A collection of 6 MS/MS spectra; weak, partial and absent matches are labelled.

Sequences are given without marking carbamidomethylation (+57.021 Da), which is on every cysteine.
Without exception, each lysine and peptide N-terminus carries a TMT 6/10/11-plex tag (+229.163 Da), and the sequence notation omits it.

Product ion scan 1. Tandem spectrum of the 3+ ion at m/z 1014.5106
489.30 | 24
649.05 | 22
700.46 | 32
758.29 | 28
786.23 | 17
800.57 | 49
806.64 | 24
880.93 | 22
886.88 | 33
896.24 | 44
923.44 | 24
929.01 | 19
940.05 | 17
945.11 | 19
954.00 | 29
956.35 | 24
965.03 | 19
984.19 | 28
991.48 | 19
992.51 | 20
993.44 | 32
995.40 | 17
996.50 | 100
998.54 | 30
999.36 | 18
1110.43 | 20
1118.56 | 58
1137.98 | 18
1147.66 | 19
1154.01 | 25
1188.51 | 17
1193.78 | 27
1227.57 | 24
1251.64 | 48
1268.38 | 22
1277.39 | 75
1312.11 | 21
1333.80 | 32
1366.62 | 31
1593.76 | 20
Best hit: SIVNN[Deamidated]GHSFNVEFDDSQDFAVLK - medium, 75%; alternatively SIVN[Deamidated]NGHSFNVEFDDSQDFAVLK - very low, 10%; alternatively SIVNNGHSFN[Deamidated]VEFDDSQDFAVLK - very low, 5%
Same sequence; the site is what is uncertain.
Marked peaks (best match):
b21(2+) 1277.39
b18(2+) 1118.56
y19(3+) 800.57
y9 1251.64
b14(2+) 896.24
b14-H2O(2+) 886.88
b11(2+) 700.46
b22(2+) 1333.80
y10 1366.62
b5 758.29
y5 806.64
y2 489.30
b20(2+) 1227.57

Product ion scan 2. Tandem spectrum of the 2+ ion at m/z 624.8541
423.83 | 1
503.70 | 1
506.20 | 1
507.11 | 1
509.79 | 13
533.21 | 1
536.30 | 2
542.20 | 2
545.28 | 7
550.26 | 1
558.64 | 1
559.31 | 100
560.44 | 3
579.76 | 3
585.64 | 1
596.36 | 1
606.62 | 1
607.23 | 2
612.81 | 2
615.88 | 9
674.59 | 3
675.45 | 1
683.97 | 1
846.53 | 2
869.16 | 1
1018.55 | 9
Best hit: VAAFDLDGVL - low, 60%
Marked peaks:
b8 1018.55
parent-H2O(2+) 615.88

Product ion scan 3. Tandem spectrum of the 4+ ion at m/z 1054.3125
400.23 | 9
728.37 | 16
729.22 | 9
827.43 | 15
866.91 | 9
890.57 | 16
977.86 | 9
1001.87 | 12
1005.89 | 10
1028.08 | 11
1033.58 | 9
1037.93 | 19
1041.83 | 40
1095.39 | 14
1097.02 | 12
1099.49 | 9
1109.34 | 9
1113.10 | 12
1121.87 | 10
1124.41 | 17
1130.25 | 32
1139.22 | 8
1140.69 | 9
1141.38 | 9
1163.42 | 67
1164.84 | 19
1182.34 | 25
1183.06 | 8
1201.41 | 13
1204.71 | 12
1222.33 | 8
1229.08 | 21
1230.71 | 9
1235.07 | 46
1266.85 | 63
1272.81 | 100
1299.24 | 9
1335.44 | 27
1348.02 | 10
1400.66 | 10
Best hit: RHDGLPGLAVQWGAIGDVGIILEAMGTNDTVVGGTLPQR picked at isotope +1 - low, 50%
Marked peaks:
b22(2+) 1235.07
y7 728.37
y8 827.43
b20(2+) 1121.87
b25(2+) 1400.66
y7 M+1 729.22
y3 400.23
y26(2+) or b23(2+) 1299.24

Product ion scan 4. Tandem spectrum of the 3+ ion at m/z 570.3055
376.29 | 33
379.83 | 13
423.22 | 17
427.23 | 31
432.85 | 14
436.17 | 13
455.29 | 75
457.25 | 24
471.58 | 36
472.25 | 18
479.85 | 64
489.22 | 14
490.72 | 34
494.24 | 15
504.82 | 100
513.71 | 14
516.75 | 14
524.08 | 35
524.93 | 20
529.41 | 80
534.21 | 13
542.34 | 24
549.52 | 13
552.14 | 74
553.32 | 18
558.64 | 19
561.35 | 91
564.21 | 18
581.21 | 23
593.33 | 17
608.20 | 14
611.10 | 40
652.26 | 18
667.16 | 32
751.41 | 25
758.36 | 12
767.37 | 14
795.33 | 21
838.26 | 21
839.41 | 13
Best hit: ASTENIIVASFDGR - fairly high, 85%
Modified residues: only the fixed ones | Calculated mass: 1707.8995 Da | Matched intensity: 28%
Marked peaks:
b8(2+) 529.41
b7(2+) 479.85
y11(2+) 611.10
y7(2+) 376.29
y7 751.41
y5 581.21
y6 652.26
y4 494.24
y8(2+) 432.85
b3 or y9(2+) 489.22

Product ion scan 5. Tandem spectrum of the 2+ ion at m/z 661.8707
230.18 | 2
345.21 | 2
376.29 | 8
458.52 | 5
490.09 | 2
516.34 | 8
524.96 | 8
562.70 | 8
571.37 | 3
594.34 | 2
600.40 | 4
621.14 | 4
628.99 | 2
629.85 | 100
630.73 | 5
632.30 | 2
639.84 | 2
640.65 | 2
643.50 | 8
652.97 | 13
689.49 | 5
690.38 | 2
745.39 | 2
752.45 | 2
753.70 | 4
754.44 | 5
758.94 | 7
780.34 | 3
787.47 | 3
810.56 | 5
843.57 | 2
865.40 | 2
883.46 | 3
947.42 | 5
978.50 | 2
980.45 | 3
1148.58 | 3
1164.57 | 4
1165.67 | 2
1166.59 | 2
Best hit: EPSRPSPAPR - medium, 70%; alternatively DILNM[Oxidation]DK - very low, 10%
Another sequence also explains some of the peaks.
Marked peaks (best match):
parent-H2O(2+) 652.97
y9-NH3 947.42
b7 980.45
b9 1148.58
y7 780.34
b6 883.46
b6-H2O 865.40

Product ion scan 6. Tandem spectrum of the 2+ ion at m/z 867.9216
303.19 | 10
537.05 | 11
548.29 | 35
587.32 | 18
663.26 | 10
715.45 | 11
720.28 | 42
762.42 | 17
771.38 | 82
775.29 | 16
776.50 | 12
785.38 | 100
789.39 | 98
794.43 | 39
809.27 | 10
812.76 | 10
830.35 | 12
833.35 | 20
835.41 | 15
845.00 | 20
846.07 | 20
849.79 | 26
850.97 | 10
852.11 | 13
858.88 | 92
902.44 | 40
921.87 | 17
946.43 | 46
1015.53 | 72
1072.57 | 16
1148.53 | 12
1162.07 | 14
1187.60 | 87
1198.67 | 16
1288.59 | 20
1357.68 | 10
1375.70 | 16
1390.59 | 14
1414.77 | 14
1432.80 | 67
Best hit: DLESDIIGDTSGHF - high, 99%
Modified residues: only the fixed ones | Calculated mass: 1733.8311 Da | Matched intensity: 76%
Marked peaks:
b13(2+) 785.38
b5 789.39
parent-H2O(2+) 858.88
b9 1187.60
b5-H2O 771.38
b7 1015.53
b12 1432.80
y9 946.43
y7 720.28
b6 902.44
y5 548.29
y8 833.35
b10 1288.59
b3 587.32
b11 1375.70
b8 1072.57
y13 1390.59
b12-H2O 1414.77
y11 1148.53
y2 303.19
b11-H2O 1357.68
y6 663.26

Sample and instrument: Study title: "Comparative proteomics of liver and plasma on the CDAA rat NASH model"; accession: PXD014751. Taxonomy: Rattus norvegicus. Experimental condition: strain: Han Wistar (RjHan:WI); time: 12 weeks on diet; diet: CDAA and CSAA animals mixed in one TMT plex. The digesting enzyme was trypsin. Fragment spectra were generated by CID and measured on Orbitrap Fusion Lumos. Fragment tolerance: 0.5 m/z.